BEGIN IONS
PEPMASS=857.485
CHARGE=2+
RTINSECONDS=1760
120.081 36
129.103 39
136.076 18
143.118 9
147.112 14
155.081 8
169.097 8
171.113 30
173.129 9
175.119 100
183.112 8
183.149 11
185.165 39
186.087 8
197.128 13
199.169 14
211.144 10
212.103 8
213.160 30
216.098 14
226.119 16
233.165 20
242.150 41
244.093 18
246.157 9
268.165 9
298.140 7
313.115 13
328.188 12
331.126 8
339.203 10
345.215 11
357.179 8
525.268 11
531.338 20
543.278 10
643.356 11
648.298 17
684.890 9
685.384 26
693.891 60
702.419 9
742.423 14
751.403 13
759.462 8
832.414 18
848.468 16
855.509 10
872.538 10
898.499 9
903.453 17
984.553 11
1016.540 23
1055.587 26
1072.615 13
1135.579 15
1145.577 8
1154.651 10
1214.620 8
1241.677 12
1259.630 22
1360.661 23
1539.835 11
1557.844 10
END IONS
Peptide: VLDQSVAEIVETVRR
Estimated probability: 99%
PTMs: none; Formula: C73H128N22O25; Calculated monoisotopic mass: 1712.9421 Da; Matched intensity: 52%; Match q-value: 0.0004; Species: Nitrospira moscoviensis; Neutral mass: 1712.955 Da
Peak labels:
* 143.118 = int VA-CO
* 171.113 = int VA
* 175.119 = y1
* 185.165 = a2
* 213.160 = b2
* 216.098 = int QS
* 244.093 = int DQ
* 313.115 = int DQS-H2O
* 328.188 = b3
* 331.126 = int DQS
* 357.179 = int LDQ
* 525.268 = b5-H2O
* 531.338 = y4
* 543.278 = b5
* 643.356 = y5-NH3
* 684.890 = y12-H2O^2
* 685.384 = y12-NH3^2
* 693.891 = y12^2
* 742.423 = y6-NH3
* 751.403 = y13^2
* 848.468 = parent-H2O^2
* 855.509 = y7-NH3
* 872.538 = y7
* 984.553 = y8-NH3
* 1055.587 = y9-NH3
* 1072.615 = y9
* 1154.651 = y10-NH3
* 1539.835 = b14

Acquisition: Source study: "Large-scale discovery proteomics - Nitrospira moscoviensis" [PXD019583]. Sample species: Nitrospira moscoviensis. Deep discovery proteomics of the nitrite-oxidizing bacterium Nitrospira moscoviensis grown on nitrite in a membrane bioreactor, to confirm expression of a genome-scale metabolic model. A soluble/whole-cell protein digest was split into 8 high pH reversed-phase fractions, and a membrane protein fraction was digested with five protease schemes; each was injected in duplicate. The sample: strain: M-1; genome: NZ_CP011801.1; material: cells; medium: NOB mineral salts medium with nitrite; setting: membrane bioreactor, steady state; extract: membrane protein fraction (DDM solubilised). Digestion was done with trypsin. Measured on Q Exactive.